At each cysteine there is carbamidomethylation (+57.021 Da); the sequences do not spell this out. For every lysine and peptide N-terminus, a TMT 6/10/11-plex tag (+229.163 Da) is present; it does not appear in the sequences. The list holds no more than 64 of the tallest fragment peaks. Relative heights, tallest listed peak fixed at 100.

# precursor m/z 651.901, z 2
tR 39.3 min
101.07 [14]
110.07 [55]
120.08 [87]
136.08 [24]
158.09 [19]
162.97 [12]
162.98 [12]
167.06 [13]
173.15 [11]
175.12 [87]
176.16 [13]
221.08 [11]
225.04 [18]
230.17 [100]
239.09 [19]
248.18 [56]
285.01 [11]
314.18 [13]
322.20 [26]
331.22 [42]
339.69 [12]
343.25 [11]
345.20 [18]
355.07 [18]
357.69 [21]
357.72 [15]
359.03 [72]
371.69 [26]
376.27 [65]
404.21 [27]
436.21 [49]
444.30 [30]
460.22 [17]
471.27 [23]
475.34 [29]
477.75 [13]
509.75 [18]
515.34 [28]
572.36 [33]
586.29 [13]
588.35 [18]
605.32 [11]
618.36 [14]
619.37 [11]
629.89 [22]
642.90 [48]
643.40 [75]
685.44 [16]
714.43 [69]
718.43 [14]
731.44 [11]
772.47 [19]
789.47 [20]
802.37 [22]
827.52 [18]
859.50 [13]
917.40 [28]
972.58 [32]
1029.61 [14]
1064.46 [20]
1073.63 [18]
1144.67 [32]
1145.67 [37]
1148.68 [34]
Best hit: TLQLSLSGVR
Estimated probability: 0.99
Runners-up: none
Theoretical neutral mass: 1301.7870 Da
Share of listed intensity explained: 32%
Cleavages seen: 8 of 9
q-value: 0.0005
From protein: Transcription-repair-coupling factor (mfd, A0ABX6NC67)
Neutral mass: 1301.787 Da
Order taken from the database: L6-S7
Ion assignments:
y1 175.12
y6 618.36
y7 731.44
y8 859.50
b1 331.22
b2 444.30
b3 572.36
b4 685.44
b5 772.47
b7 972.58
b8 1029.61
y1-NH3 158.09
y3-NH3 314.18
prec-H2O^2+ 642.90
imm(Q) 101.07
tag ion 230.17
prec-H2O^2+ M+1 643.40

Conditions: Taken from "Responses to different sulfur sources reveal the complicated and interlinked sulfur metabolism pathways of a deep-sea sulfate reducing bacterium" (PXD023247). Derived from Oceanidesulfovibrio marinus. Sample details: run type: fraction series; strain: CS1; material: cells. For digestion, trypsin was used. Mass spectrometer Q Exactive Plus, fragmentation HCD.